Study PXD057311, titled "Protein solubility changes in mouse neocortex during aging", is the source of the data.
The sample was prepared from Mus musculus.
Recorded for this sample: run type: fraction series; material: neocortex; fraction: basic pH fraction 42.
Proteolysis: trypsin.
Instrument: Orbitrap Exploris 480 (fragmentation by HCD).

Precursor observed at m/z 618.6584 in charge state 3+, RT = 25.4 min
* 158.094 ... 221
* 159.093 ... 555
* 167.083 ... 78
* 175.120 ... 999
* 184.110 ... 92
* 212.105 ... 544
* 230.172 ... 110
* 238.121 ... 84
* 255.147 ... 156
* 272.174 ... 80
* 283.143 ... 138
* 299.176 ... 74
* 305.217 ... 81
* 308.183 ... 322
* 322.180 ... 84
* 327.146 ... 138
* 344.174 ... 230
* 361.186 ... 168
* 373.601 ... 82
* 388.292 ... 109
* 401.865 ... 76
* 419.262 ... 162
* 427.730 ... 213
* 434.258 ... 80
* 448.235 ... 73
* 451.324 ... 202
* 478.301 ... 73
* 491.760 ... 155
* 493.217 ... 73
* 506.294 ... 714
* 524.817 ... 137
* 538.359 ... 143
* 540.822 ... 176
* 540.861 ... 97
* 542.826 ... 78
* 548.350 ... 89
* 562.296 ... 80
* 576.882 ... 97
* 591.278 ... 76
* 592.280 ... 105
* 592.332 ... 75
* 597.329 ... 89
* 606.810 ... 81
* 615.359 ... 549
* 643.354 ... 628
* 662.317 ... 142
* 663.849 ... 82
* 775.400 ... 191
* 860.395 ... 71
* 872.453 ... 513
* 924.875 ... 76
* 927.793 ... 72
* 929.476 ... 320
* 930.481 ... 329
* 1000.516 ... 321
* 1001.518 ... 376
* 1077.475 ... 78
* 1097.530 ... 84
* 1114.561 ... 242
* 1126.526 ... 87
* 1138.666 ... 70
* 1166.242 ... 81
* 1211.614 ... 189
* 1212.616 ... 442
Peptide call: (+304.21)-GGSHPNAGPLATEADR 0.99
Formula: C71[13C]7H125N23[15N]2O27 | Calculated monoisotopic mass: 1852.9352 Da | Explained intensity: 61% | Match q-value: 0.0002 | Species: Mus musculus | Measured neutral mass: 1852.953 Da | Stretches of unproven order: G1-G2, T12-E13, A14-D15
Fragment assignments:
- 158.094: y1-17
- 175.120: y1
- 184.110: internal PN-28
- 212.105: internal PN
- 283.143: internal PNA
- 305.217: intact tag
- 322.180: b4^2
- 361.186: y3
- 419.262: b2
- 427.730: b6^2
- 478.301: a3
- 491.760: b8^2
- 506.294: b3
- 591.278: y5
- 615.359: a4
- 643.354: b4
- 662.317: y6
- 775.400: y7
- 872.453: y8
- 929.476: y9
- 930.481: y9 M+1
- 1000.516: y10
- 1001.518: y10 M+1
- 1097.530: y11-17
- 1114.561: y11
- 1211.614: y12